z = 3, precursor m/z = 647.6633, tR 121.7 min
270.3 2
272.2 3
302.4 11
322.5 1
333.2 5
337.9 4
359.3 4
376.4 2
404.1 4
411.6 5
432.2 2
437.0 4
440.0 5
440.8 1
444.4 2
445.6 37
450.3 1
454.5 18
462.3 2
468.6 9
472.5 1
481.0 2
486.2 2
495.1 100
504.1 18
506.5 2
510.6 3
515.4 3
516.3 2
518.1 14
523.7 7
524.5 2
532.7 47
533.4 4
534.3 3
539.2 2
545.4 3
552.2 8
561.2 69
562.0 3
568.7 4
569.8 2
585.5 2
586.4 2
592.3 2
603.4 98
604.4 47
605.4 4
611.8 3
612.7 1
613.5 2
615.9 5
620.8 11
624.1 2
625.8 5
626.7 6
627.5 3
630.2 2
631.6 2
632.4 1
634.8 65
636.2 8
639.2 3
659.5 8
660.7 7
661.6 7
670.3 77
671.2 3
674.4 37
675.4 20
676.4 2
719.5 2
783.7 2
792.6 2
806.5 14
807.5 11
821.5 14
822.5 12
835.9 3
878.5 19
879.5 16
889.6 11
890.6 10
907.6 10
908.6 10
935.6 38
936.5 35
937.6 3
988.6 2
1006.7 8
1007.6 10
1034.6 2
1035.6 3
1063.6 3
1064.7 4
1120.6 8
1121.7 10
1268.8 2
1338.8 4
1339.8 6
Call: (+229.16)-DVTNFTVGGFAPM(+15.99)SPR (very strong)
Modifications: a TMT 6/10/11-plex tag on the N-terminus and oxidation on M13; Elemental formula: C83[13C]4H134N21[15N]O26S; Precursor error: +0.8 ppm; Intensity explained: 61%; Backbone bonds with an ion: 13 of 15; Protein match: Transcription elongation factor SPT5 (SUPT5H, O00267); Residues: 653-668; Organism: Homo sapiens; Residues the ladder does not order: D1-V2, P15-R16
Matched peaks: 272.2 -> y2, 302.4 -> y5²⁺, 337.9 -> y6²⁺, 359.3 -> y3, 440.0 -> y8²⁺, 444.4 -> b2, 454.5 -> b6²⁺, 468.6 -> y9²⁺, 504.1 -> b7²⁺, 506.5 -> y4, 518.1 -> y10²⁺, 532.7 -> b8²⁺, 545.4 -> b3, 561.2 -> b9²⁺, 586.4 -> y5-NH3, 603.4 -> y5, 604.4 -> y5 13C, 634.8 -> b10²⁺, 659.5 -> b4, 670.3 -> b11²⁺, 674.4 -> y6, 675.4 -> y6 13C, 806.5 -> b5, 821.5 -> y7, 878.5 -> y8, 889.6 -> b6-H2O, 907.6 -> b6, 935.6 -> y9, 1006.7 -> b7, 1034.6 -> y10, 1063.6 -> b8, 1120.6 -> b9, 1338.8 -> b11

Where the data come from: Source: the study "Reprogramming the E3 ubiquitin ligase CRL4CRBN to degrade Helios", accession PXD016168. Source organism: Homo sapiens. Conditions of this sample: run type: fraction series; strain: Jurkat; material: cells; health: T-cell acute lymphoblastic leukemia cell line; time: 4 hours; tmt channels: vehicle (DMSO) x3, ALV1 1 µM, ALV2 1 µM; fraction: 18. Proteolytic enzyme: trypsin. Spectra were acquired by CID fragmentation; the instrument was Orbitrap Fusion Lumos. Expect fragment mass errors of up to 0.5 m/z.